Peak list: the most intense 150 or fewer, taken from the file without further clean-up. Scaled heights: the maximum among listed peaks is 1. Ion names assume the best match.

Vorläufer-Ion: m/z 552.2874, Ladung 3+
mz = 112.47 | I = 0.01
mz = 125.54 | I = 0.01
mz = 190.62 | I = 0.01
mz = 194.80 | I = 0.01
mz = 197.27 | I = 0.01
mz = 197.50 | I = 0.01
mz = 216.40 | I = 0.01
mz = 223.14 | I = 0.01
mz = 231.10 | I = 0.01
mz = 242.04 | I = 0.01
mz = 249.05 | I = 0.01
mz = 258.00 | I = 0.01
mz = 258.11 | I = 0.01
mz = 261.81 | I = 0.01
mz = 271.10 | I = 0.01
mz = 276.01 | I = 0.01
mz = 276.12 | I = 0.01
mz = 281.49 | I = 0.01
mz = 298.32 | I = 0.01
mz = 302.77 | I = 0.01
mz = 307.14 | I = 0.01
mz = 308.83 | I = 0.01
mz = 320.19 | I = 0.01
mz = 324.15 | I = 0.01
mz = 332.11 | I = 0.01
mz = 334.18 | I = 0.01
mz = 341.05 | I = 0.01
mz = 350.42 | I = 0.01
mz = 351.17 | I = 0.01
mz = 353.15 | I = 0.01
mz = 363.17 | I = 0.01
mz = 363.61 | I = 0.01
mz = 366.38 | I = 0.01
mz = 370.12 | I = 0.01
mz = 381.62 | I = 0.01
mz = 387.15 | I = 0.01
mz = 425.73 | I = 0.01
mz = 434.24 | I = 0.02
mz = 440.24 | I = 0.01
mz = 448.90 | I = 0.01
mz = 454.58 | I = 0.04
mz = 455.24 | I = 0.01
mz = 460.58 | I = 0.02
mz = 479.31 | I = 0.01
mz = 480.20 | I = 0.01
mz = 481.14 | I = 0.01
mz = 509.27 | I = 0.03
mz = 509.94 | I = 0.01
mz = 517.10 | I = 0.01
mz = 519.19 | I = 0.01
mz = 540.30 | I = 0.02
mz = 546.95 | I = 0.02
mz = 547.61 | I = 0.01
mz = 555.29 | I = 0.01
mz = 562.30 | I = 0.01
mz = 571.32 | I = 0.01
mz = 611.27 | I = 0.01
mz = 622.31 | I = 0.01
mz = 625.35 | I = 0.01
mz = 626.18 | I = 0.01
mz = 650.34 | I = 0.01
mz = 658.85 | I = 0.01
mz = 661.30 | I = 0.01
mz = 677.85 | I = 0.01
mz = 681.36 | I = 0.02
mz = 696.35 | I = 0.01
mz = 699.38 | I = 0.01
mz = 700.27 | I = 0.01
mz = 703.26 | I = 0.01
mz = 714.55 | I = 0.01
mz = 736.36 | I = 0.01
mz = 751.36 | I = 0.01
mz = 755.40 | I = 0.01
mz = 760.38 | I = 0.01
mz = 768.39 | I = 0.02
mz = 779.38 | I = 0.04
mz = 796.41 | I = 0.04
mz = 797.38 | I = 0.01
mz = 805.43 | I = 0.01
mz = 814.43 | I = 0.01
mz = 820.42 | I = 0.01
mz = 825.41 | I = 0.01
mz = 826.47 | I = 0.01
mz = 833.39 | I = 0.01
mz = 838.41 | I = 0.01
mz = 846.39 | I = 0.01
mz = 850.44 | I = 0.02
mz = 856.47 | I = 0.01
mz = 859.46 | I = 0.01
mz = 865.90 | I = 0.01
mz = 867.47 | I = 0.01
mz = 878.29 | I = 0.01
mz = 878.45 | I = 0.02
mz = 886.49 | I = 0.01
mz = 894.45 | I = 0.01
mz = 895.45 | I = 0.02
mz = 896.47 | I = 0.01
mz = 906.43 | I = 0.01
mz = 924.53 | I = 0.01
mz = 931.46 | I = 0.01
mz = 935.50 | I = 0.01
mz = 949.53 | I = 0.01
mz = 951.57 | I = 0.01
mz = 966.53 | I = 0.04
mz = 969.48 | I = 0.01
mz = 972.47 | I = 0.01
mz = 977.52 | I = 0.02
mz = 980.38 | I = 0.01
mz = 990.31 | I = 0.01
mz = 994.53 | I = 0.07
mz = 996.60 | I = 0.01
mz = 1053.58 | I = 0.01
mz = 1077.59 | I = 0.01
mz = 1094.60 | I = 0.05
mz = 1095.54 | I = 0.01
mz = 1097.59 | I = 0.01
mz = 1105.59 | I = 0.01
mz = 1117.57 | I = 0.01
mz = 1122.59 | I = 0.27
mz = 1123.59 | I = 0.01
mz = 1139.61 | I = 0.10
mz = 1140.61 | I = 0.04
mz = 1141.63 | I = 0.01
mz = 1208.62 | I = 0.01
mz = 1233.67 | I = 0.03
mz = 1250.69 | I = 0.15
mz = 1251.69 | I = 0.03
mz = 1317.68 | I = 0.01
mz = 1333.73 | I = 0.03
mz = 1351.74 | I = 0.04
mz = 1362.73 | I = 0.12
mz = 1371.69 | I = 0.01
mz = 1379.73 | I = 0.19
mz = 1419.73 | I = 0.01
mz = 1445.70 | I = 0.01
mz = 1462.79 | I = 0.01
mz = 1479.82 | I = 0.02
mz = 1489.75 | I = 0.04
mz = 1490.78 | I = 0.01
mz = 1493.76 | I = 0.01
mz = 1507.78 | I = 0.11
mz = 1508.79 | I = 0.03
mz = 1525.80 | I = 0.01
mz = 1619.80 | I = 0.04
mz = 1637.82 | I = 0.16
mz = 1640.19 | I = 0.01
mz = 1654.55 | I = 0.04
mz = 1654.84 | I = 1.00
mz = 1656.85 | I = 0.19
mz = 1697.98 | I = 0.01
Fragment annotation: 276.12 = y2 +QE | 661.30 = y5 +QKE | 760.38 = y6 +V | 859.46 = y7 +V | 334.18 = b6(2+) | 796.41 = b7 +E | 994.53 = b9 +VV | 1122.59 = b10 +Q | 1250.69 = b11 +K | 1379.73 = b12 +E | 1507.78 = b13 +Q | 387.15 = y3-18 | 755.40 = y12-17(2+) | 650.34 = b6-17 | 779.38 = b7-17 | 878.45 = b8-17 | 977.52 = b9-17 | 1233.67 = b11-17 | 1362.73 = b12-17 | 681.36 = b12-18(2+) | 1489.75 = b13-18 | 1490.78 = b13-17 | 966.53 = a9 | 1094.60 = a10 | 1351.74 = a12 | 1654.84 = prec | 1123.59 = b10 isotope | 1251.69 = b11 isotope | 1508.79 = b13 isotope
Shortlist: {"GARPREEVVQKEQE": "good, 90%"}
Calculated monoisotopic mass: 1653.8434 Da
Error: -1.9 ppm
Matched intensity: 66%
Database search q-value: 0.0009
Measured neutral mass: 1653.840 Da
Residues the ladder does not order: G1-E6

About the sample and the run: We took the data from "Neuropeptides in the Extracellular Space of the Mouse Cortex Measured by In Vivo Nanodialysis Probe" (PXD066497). organism=Mus musculus. Dialysate: collected in capillaries, C18 ZipTip cleanup. Tissue: three-step extraction (water, acidified acetone, 0.25% formic acid). nanoElute C18 column (75 µm x 150 mm), 0.1% formic acid/acetonitrile gradient, timsTOF Pro, DDA-PASEF or PRM-PASEF. Which protease was used? None; the peptides were measured undigested. Source instrument: timsTOF Pro.